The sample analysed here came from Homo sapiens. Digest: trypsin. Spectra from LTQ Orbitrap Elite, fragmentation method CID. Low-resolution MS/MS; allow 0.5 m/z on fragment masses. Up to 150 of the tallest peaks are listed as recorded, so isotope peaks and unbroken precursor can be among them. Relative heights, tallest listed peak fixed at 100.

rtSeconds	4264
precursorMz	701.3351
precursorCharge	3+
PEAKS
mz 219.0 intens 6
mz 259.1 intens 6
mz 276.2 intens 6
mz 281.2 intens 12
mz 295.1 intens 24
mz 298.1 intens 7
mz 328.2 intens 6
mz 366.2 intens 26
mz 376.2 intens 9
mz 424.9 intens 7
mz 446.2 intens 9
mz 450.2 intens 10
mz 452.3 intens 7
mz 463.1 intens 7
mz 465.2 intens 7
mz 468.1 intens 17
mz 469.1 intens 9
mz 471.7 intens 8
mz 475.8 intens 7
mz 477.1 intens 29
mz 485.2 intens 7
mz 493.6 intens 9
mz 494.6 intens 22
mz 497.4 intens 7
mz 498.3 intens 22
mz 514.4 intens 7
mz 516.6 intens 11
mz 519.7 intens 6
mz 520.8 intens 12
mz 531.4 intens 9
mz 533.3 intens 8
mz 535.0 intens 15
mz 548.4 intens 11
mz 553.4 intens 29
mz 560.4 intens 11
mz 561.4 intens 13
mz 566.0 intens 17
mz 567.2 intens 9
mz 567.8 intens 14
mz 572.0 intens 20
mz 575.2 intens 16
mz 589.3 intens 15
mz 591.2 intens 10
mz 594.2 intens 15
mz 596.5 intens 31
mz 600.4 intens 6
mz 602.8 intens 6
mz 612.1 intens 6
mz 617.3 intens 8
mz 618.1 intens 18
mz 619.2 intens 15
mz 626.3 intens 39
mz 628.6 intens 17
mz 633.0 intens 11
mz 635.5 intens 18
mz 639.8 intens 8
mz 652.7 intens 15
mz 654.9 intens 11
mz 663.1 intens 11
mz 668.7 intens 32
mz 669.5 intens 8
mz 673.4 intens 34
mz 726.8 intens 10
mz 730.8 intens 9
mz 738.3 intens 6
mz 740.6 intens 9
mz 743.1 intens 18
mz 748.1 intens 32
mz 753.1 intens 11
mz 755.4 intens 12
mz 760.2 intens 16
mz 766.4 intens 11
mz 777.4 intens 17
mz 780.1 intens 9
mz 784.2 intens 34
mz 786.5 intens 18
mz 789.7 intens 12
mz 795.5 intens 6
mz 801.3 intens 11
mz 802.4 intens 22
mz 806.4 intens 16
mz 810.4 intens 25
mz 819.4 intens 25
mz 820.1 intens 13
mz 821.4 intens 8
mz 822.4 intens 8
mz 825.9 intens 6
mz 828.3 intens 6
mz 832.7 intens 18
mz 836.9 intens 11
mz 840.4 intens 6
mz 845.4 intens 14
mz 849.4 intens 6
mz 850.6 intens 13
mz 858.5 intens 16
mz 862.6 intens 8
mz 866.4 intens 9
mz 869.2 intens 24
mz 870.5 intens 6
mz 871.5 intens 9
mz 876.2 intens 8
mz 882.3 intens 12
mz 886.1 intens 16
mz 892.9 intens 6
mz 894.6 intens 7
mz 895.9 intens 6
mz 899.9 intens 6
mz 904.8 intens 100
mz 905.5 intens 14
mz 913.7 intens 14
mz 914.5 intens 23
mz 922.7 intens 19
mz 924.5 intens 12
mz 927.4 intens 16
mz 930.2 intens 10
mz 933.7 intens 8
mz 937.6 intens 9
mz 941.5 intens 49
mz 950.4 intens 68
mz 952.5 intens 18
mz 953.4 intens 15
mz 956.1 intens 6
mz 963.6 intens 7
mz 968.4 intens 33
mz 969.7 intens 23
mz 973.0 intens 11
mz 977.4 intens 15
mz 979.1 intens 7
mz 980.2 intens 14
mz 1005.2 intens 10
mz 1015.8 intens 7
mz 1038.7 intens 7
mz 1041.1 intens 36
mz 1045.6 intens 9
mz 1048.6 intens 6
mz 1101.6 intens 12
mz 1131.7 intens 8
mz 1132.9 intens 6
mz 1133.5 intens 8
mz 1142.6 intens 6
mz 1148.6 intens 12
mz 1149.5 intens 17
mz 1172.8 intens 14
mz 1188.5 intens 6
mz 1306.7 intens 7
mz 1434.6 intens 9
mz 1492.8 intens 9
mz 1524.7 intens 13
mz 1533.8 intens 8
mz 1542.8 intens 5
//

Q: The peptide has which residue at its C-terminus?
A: Residue: lysine (K).

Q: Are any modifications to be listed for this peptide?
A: Yes, report formylation on the N-terminus and carbamidomethylation on C8.

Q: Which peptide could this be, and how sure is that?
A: {"(+27.99)-EHAVEGDC(+57.02)DFQLLKLDGK": "probable, 85%"}

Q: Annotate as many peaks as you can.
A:
295.1,b2
366.2,b3
465.2,b4
531.4,y9(2+)
560.4,y5
594.2,b5
668.7,y11(2+)
673.4,y6
786.5,y7
819.4,y14(2+)
869.2,y15(2+)
904.8,y16(2+)
914.5,y8
950.4,b16(2+)
973.0,y17(2+)
1188.5,b10
1524.7,b13-H2O
1542.8,b13

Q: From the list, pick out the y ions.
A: y5, y6, y7, y8, y9, y11, y14, y15, y16 and y17.

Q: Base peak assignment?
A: It is y16(2+) at m/z 904.8: the last 16 residues (AVEGDCDFQLLKLDGK), charge 2+.